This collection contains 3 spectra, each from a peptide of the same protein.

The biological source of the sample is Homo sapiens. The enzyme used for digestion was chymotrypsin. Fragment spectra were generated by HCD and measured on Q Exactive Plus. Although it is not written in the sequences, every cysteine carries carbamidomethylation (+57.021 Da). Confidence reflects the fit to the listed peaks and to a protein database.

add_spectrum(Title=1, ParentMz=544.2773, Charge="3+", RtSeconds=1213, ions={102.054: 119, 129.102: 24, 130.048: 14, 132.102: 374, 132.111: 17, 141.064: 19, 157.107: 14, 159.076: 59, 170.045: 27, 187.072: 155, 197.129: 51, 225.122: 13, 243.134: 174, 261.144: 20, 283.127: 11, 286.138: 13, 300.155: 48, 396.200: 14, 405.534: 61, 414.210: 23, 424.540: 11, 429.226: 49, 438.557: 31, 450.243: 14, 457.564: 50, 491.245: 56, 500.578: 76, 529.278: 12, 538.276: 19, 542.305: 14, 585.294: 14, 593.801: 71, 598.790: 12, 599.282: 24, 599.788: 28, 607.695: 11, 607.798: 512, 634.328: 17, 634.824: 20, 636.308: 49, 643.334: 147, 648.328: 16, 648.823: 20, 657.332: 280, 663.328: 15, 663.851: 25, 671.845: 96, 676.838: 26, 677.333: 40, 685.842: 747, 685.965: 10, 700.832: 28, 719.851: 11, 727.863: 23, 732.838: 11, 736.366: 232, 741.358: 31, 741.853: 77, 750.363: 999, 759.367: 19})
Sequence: RQEKGGSRGEEVGEL, 99%
Ions assigned:
m/z 750.363: b14^2
m/z 685.842: b13^2
m/z 607.798: b11^2
m/z 132.102: y1
m/z 657.332: b12^2
m/z 243.134: y2-H2O
m/z 187.072: internal GE
m/z 102.054: imm(E)
m/z 741.853: b14-NH3^2
m/z 159.076: internal GE-CO
m/z 300.155: y3-H2O
m/z 677.333: b13-NH3^2
m/z 741.358: b14-H2O^2
m/z 599.788: b11-NH3^2 13C
m/z 676.838: b13-H2O^2
m/z 599.282: b11-NH3^2
m/z 414.210: b3
m/z 261.144: y2
m/z 648.823: b12-NH3^2
m/z 538.276: parent-H2O^3
m/z 648.328: b12-H2O^2
m/z 542.305: b4
m/z 396.200: b3-H2O
m/z 450.243: b8^2
m/z 286.138: internal EVG
m/z 598.790: b11-H2O^2

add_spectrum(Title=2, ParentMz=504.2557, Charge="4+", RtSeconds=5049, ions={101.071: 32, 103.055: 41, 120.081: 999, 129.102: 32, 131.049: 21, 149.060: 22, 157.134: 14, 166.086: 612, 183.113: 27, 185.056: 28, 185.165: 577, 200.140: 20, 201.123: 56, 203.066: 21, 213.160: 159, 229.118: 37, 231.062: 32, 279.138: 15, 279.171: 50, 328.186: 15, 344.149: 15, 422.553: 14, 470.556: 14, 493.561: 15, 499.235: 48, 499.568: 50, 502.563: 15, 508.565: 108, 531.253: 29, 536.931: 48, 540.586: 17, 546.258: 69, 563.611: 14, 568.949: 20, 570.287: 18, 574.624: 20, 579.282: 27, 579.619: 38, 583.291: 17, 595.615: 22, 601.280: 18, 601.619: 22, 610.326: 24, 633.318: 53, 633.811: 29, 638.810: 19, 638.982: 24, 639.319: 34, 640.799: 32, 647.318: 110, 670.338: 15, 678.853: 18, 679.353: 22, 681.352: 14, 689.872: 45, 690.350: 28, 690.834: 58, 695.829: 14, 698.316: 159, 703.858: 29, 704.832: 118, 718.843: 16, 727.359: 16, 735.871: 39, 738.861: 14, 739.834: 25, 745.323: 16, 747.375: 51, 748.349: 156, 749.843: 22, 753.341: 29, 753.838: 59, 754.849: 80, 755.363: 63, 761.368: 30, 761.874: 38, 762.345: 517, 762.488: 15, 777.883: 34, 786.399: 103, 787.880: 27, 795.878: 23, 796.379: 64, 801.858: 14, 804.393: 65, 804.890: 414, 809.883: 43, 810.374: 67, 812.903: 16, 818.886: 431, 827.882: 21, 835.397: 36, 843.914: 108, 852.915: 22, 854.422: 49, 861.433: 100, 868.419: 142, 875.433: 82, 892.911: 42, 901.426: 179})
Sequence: VLDDTNHERERLEQLF, 99%
Ions assigned:
m/z 120.081: imm(F)
m/z 166.086: y1
m/z 185.165: a2
m/z 901.426: y14^2
m/z 213.160: b2
m/z 868.419: b14^2
m/z 843.914: y13^2
m/z 786.399: y12^2
m/z 804.393: b13^2
m/z 201.123: internal LD-CO
m/z 279.171: y2
m/z 892.911: y14-NH3^2
m/z 735.871: y11^2
m/z 579.619: b14^3 13C
m/z 229.118: internal LD
m/z 835.397: y13-NH3^2
m/z 639.319: y15^3 13C
m/z 777.883: y12-NH3^2
m/z 101.071: imm(Q)
m/z 231.062: internal DD
m/z 579.282: b14^3
m/z 610.326: y9^2
m/z 638.982: y15^3
m/z 795.878: b13-NH3^2
m/z 601.619: y14^3 13C
m/z 679.353: y10^2 13C
m/z 203.066: internal DD-CO
m/z 678.853: y10^2
m/z 601.280: y14^3
m/z 727.359: y11-NH3^2
m/z 328.186: b3
m/z 670.338: y10-NH3^2

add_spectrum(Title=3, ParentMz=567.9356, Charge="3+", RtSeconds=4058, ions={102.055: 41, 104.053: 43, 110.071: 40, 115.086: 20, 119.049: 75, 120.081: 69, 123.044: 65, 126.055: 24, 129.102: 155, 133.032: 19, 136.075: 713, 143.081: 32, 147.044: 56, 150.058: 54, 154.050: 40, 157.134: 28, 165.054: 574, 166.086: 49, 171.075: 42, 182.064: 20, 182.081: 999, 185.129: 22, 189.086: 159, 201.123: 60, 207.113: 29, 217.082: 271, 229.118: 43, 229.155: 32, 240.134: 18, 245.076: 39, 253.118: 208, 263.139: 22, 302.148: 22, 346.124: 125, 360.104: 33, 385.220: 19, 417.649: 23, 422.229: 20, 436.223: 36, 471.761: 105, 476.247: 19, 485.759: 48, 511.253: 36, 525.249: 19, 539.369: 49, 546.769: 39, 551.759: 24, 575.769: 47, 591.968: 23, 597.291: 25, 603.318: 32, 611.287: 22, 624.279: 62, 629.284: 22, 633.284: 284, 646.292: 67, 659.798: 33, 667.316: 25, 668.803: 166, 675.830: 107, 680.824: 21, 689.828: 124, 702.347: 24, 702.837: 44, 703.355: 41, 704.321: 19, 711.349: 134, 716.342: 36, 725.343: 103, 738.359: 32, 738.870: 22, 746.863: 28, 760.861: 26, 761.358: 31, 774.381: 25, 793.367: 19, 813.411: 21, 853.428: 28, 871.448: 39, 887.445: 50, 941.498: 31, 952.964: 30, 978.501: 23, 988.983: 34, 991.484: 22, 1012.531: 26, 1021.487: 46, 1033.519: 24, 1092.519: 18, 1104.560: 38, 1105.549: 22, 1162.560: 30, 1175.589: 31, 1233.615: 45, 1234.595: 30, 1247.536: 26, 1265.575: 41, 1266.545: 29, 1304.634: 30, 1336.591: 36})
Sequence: SEEYKRLDEDLAAY, 99%
Ions assigned:
m/z 182.081: y1
m/z 136.075: imm(Y)
m/z 633.284: b10^2
m/z 217.082: b2
m/z 253.118: y2
m/z 189.086: a2
m/z 346.124: b3
m/z 689.828: b11^2
m/z 725.343: b12^2
m/z 624.279: b10-H2O^2
m/z 201.123: internal LD-CO
m/z 575.769: b9^2
m/z 1021.487: b8
m/z 229.118: internal LD
m/z 102.055: imm(E)
m/z 1265.575: b10
m/z 245.076: internal DE
m/z 511.253: b8^2
m/z 716.342: b12-H2O^2
m/z 360.104: internal DED
m/z 143.081: internal AA
m/z 761.358: b13^2 13C
m/z 1175.589: y10-H2O
m/z 157.134: internal LA-CO
m/z 1247.536: b10-H2O
m/z 760.861: b13^2
m/z 185.129: internal LA
m/z 680.824: b11-H2O^2
m/z 115.086: internal AA-CO
m/z 385.220: internal RLD

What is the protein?
2',3'-cyclic-nucleotide 3'-phosphodiesterase (CNP, P09543).

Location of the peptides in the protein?
SEEYKRLDEDLAAY (97-110), VLDDTNHERERLEQLF (120-135), RQEKGGSRGEEVGEL (353-367).

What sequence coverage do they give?
11%, that is 45 of 421 residues.